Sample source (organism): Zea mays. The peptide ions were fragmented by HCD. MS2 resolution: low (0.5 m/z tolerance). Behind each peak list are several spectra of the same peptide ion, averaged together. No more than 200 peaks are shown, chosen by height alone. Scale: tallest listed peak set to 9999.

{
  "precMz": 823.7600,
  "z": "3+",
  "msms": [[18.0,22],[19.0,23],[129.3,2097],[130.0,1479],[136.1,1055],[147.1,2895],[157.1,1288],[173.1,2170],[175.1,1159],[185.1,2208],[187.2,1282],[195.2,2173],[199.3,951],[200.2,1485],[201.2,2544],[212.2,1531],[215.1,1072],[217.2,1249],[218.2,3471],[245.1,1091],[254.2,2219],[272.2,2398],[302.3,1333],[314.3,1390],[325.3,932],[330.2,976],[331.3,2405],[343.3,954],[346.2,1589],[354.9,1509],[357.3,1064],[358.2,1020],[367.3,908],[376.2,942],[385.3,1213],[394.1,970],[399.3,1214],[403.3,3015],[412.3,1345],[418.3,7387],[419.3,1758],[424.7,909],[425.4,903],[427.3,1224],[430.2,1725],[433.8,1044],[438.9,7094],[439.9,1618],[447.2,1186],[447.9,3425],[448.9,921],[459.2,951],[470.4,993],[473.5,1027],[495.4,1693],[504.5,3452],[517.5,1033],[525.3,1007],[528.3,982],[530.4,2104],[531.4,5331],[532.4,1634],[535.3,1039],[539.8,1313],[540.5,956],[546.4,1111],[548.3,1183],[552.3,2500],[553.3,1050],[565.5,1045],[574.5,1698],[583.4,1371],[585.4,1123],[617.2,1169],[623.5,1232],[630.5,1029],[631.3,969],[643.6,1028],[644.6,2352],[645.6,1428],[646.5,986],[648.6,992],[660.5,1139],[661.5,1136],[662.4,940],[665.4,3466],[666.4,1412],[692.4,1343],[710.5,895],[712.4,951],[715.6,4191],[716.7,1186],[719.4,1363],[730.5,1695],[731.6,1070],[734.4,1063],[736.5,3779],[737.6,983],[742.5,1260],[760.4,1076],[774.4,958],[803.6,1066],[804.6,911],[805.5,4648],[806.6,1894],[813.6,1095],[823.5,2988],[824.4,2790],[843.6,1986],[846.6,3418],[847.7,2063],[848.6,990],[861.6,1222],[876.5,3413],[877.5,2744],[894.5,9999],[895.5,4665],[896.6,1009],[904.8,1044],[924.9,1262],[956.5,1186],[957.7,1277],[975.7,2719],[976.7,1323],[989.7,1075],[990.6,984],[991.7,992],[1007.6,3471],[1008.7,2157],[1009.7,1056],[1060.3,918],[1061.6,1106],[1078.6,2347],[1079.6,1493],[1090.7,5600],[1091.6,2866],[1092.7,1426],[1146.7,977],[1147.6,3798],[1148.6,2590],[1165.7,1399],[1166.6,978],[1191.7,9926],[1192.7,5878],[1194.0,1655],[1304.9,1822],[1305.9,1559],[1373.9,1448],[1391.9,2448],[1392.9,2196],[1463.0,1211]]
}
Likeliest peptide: GHNNEIASALASLTDEMALLSLAK (0.99)
Elemental formula: C105H177N29O37S
Calculated monoisotopic mass: 2468.2581 Da
Peak annotations: 147.1 (y1+), 195.2 (b2+), 200.2 (y2-H2O+), 201.2 (y2-NH3+), 212.2 (b4++), 218.2 (y2+), 314.3 (y3-NH3+), 331.3 (y3+), 412.3 (b8++), 418.3 (y4+), 419.3 (y4+ 13C), 447.9 (b9++), 504.5 (b10++), 531.4 (y5+), 532.4 (y5+ 13C), 535.3 (b5-NH3+), 552.3 (b5+), 553.3 (b5+ 13C), 583.4 (b12++), 644.6 (y6+), 665.4 (b6+), 666.4 (b6+ 13C), 715.6 (y7+), 716.7 (y7+ 13C), 719.4 (b7-NH3+), 736.5 (b7+), 737.6 (b7+ 13C), 846.6 (y8+), 847.7 (y8+ 13C), 876.5 (b9-H2O+), 894.5 (b9+), 895.5 (b9+ 13C), 957.7 (y9-H2O+), 975.7 (y9+), 976.7 (y9+ 13C), 1007.6 (b10+), 1008.7 (b10+ 13C), 1078.6 (b11+), 1079.6 (b11+ 13C), 1090.7 (y10+), 1091.6 (y10+ 13C), 1147.6 (b12-H2O+), 1148.6 (b12-H2O+ 13C), 1165.7 (b12+), 1166.6 (b12+ 13C), 1191.7 (y11+), 1192.7 (y11+ 13C), 1304.9 (y12+), 1305.9 (y12+ 13C), 1391.9 (y13+), 1392.9 (y13+ 13C)